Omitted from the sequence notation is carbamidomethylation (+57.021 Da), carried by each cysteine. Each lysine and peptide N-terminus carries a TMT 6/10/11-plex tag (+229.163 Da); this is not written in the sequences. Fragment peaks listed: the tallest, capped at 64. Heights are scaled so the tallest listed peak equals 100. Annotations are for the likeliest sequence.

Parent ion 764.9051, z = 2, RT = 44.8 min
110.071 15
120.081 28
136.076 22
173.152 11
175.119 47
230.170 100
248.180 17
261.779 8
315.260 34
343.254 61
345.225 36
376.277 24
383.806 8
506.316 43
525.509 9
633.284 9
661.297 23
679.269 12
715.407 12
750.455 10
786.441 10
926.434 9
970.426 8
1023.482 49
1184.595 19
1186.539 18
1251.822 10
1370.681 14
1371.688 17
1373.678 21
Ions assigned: y1+ +R = 175.119; y3+ +AV = 345.225; y7+ = 926.434; y8+ +P = 1023.482; y9+ +Y = 1186.539; b1+ +L = 343.254; b2+ +Y = 506.316; b7+ = 1184.595; y5-NH3+ = 661.297; a1+ = 315.260; internal-PFTW[Dioxidation]D = 679.269; Imm-F = 120.081; Imm-Y = 136.076; cleaved tag = 230.170
Hits:
1. LYPFTW[Dioxidation]DAVR	strong, 85%
Explained intensity: 71%
Protein match: Maltose/maltodextrin-binding periplasmic protein (malE, P0AEX9)
Precursor neutral mass: 1527.796 Da

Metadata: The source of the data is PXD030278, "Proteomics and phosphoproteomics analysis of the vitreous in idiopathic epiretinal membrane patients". Organism: Homo sapiens. Recorded for this sample: material: vitreous humor. The proteins had been digested by trypsin. Mass spectrometer Orbitrap Exploris 480, fragmentation HCD.